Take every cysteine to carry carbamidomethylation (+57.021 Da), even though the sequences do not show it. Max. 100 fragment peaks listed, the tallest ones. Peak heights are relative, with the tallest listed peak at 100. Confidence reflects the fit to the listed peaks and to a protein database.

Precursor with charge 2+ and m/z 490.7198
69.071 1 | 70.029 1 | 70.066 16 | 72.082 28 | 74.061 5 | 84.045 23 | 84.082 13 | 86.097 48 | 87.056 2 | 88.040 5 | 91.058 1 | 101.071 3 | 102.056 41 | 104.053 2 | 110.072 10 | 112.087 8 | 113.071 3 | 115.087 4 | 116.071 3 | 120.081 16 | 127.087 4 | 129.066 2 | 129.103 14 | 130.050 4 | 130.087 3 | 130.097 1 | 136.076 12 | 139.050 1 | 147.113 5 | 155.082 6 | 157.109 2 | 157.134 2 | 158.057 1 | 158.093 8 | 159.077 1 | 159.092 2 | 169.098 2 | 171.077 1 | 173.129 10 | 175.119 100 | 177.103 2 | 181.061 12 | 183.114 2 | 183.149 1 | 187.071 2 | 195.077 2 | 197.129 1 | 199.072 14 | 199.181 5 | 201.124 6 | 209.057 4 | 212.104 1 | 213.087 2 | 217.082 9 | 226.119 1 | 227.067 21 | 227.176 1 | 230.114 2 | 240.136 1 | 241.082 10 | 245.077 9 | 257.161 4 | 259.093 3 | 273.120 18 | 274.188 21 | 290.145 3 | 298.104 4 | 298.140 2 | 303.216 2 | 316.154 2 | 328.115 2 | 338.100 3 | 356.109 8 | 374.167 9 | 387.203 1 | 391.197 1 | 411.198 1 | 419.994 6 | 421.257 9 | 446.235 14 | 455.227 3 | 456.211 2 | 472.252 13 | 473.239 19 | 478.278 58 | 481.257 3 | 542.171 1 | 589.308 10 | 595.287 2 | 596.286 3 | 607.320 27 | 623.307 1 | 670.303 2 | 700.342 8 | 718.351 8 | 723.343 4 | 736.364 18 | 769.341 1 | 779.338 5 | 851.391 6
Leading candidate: EDEEGFVR [firm, 99%]
PTMs: none | Calculated monoisotopic mass: 979.4247 Da | Precursor error: +0.4 ppm | Backbone bonds with an ion: 7 of 7 | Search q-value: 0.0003 | Order not shown by the fragments: none
Fragment ions: 72.082 (V immonium), 84.045 (E-H2O immonium), 88.040 (D immonium), 102.056 (a1), 112.087 (R-NH3 immonium), 120.081 (F immonium), 157.109 (y1-H2O), 158.093 (y1-NH3), 159.077 (int(EG-CO)), 175.119 (y1), 187.071 (int(EG)), 217.082 (a2), 227.067 (b2-H2O), 241.082 (int(EE-H2O)), 245.077 (b2), 257.161 (y2-NH3), 259.093 (int(EE)), 274.188 (y2), 356.109 (b3-H2O), 421.257 (y3), 478.278 (y4), 542.171 (b5-H2O), 589.308 (y5-H2O), 607.320 (y5), 718.351 (y6-H2O), 736.364 (y6), 851.391 (y7)

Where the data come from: The sample under study is from Enterobacter cloacae. Conditions of this sample: strain: ATCC 23355; material: cell lysate; extract: streptavidin enrichment of click-labelled proteins. Proteolysis was carried out with trypsin. Instrument = Q Exactive Plus. Note that fragments of known charge are reported as if singly charged.